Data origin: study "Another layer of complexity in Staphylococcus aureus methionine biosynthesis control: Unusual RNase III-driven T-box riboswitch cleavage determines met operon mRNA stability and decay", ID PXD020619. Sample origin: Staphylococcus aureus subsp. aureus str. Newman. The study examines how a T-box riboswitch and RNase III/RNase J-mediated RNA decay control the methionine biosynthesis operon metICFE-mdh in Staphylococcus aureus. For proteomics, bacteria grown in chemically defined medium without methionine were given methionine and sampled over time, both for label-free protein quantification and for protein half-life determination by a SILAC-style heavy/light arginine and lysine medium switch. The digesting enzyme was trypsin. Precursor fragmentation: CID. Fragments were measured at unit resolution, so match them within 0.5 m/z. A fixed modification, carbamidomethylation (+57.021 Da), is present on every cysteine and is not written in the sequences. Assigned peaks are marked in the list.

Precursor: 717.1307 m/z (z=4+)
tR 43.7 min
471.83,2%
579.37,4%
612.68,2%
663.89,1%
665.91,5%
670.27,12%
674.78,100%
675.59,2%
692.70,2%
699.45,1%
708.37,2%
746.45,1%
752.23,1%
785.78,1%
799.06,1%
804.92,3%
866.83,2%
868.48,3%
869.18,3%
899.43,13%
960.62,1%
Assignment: no reliable match